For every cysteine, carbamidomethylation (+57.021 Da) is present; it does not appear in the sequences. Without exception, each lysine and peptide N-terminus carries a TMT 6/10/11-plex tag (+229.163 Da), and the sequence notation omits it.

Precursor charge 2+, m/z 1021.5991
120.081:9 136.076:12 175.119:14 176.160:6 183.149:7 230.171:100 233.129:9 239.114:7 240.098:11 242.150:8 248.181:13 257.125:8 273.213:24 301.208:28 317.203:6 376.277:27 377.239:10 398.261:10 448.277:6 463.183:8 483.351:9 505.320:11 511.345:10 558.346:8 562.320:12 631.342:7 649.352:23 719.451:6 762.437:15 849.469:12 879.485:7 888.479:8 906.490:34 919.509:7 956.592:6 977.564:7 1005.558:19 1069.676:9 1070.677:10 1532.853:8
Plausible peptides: {"APLPYSDISGLNALLLR": "90%"}
Mods: only the fixed ones
Molecular formula: C91[13C]4H157N22[15N]O26
Calculated mass: 2041.1775 Da
Bond coverage: 6 of 16
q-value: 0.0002
Source protein: GPI-anchor transamidase component PIGS (Pigs, Q6PD26)
Position in protein: 44-60
Organism: Mus musculus
Measured neutral mass: 2041.184 Da
Stretches of unproven order: P4-D7, S9-L16
Labelled peaks:
120.081 9 unknown
136.076 12 Y immonium
175.119 14 y1
176.160 6 unknown
183.149 7 unknown
230.171 100 intact tag
233.129 9 unknown
239.114 7 unknown
240.098 11 unknown
242.150 8 unknown
248.181 13 unknown
257.125 8 unknown
273.213 24 a1
301.208 28 b1
317.203 6 unknown
376.277 27 unknown
377.239 10 unknown
398.261 10 b2
448.277 6 unknown
463.183 8 internal-PYSD
483.351 9 a3
505.320 11 unknown
511.345 10 b3
558.346 8 unknown
562.320 12 unknown
631.342 7 unknown
649.352 23 unknown
719.451 6 unknown
762.437 15 unknown
849.469 12 unknown
879.485 7 unknown
888.479 8 unknown
906.490 34 unknown
919.509 7 unknown
956.592 6 y9
977.564 7 unknown
1005.558 19 unknown
1069.676 9 y10
1070.677 10 y10 isotope
1532.853 8 unknown

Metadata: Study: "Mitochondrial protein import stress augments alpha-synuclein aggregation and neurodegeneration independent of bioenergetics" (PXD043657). Species: Mus musculus. Experimental condition: material: spinal cord, Triton X-100 insoluble fraction; extract: 0.5% Triton X-100 insoluble fraction. Peptides were produced with trypsin as the protease. MS used: Orbitrap Fusion Lumos.